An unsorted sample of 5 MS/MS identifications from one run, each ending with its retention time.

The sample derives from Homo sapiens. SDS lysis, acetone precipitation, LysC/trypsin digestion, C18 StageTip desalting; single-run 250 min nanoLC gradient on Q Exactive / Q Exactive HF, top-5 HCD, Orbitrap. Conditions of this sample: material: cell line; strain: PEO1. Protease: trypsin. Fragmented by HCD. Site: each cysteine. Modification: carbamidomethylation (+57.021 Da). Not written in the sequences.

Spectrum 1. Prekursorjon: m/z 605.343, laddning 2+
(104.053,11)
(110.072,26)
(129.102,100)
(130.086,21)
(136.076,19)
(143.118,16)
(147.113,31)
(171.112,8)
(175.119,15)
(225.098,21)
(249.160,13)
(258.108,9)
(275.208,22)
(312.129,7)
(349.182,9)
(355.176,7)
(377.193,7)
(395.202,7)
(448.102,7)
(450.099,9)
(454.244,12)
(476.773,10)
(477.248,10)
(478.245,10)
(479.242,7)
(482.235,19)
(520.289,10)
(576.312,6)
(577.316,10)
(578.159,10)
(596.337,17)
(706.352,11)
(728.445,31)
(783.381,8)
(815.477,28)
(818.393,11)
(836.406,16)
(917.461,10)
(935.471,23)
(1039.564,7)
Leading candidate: GLSHSPWAVKK
Probability correct: 0.90
Ions assigned:
H immonium	110.072
y_1-H2O	129.102
y_1-NH3	130.086
a_2	143.118
y_1	147.113
b_2	171.112
internal SH	225.098
y_2	275.208
internal SHS	312.129
internal PWA	355.176
b_4-H2O	377.193
b_4	395.202
a_5	454.244
y_8^2	476.773
b_5	482.235
y_9^2	520.289
p-H2O^2	596.337
y_6	728.445
y_7	815.477
b_8-H2O	818.393
b_8	836.406
b_9-H2O	917.461
b_9	935.471
y_9	1039.564
RT: 80.5 min

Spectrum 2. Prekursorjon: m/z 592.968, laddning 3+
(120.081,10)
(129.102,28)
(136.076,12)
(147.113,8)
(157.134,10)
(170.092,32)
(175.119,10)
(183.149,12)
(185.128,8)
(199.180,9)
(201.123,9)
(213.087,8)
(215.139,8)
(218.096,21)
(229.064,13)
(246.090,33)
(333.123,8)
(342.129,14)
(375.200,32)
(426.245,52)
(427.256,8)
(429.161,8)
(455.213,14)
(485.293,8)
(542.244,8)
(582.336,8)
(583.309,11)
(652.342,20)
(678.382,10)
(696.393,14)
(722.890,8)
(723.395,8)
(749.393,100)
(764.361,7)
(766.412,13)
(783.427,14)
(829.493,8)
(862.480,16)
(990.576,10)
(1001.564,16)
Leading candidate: NMSPDEIKIPPEPPGR
Probability correct: 0.99
Ions assigned:
y_1	175.119
internal PD	213.087
a_2	218.096
b_2-NH3	229.064
b_2	246.090
b_3	333.123
internal PDE	342.129
y_7^2	375.200
y_4	426.245
internal SPDE	429.161
internal PDEI	455.213
internal PDEIK	583.309
y_6	652.342
internal PDEIKI	696.393
y_13^2	722.890
y_13^2 13C	723.395
y_7	749.393
y_14^2	766.412
y_8	862.480
y_9	990.576
RT: 161.9 min

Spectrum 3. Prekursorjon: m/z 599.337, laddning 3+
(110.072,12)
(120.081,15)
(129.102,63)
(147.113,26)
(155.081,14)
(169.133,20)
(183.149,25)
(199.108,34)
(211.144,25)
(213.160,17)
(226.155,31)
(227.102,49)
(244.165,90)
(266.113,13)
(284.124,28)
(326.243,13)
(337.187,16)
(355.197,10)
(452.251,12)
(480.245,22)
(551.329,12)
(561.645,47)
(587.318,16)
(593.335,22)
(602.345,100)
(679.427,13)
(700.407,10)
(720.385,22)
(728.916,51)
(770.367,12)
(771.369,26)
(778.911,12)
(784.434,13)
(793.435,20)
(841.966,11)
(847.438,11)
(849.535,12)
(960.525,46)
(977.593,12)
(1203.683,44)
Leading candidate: LPEGPVPEGAGLKGHLPK
Probability correct: 0.99
Ions assigned:
H immonium	110.072
y_1-H2O	129.102
y_1	147.113
internal GP	155.081
a_2	183.149
internal PE-CO	199.108
b_2	211.144
y_2-H2O	226.155
internal PE	227.102
y_2	244.165
internal PEG-H2O	266.113
internal PEG	284.124
internal PEGPV	480.245
y_5	551.329
y_17^3	561.645
b_6	593.335
y_12^2	602.345
y_6	679.427
y_14^2	700.407
b_15^2	720.385
y_15^2	728.916
y_16-H2O^2	784.434
y_16^2	793.435
y_17^2	841.966
y_8	849.535
y_10	977.593
y_12	1203.683
RT: 137.4 min

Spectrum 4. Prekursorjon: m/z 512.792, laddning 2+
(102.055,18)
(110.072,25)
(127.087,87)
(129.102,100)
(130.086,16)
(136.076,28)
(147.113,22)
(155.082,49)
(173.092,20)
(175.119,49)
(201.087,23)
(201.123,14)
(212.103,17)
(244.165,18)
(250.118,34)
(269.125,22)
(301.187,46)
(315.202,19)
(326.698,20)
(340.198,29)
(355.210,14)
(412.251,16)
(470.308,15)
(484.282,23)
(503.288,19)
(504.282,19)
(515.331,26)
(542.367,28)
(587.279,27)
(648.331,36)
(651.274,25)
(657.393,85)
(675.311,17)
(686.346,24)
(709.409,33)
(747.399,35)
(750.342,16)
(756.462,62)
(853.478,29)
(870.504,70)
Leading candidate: GPNVDLKGPK
Probability correct: 0.99
Ions assigned:
a_2	127.087
y_1-H2O	129.102
y_1-NH3	130.086
y_1	147.113
b_2	155.082
internal PN	212.103
y_2	244.165
b_3	269.125
y_3	301.187
y_4-NH3	412.251
y_9^2	484.282
p-NH3^2	504.282
y_5	542.367
y_6	657.393
y_7	756.462
y_8-NH3	853.478
y_8	870.504
RT: 67.4 min

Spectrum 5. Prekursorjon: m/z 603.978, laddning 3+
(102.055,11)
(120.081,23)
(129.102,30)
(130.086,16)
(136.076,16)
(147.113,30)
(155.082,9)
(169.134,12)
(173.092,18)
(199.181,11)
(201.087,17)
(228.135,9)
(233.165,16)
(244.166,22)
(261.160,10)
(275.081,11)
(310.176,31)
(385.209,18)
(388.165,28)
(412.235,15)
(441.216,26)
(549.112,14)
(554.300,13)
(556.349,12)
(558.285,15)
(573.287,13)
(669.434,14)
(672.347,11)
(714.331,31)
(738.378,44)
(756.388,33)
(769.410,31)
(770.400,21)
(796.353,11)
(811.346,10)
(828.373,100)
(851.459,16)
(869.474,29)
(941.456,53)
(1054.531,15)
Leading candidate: VDKAGSPTLLNCLMYK
Probability correct: 0.99
Ions assigned:
y_1-H2O	129.102
y_1-NH3	130.086
Y immonium	136.076
y_1	147.113
internal LN	228.135
internal NC	275.081
y_2	310.176
internal LNC	388.165
y_3	441.216
y_4	554.300
b_6	558.285
y_5	714.331
b_8-H2O	738.378
b_8	756.388
y_6-NH3	811.346
y_6	828.373
b_9-H2O	851.459
b_9	869.474
y_7	941.456
RT: 201.4 min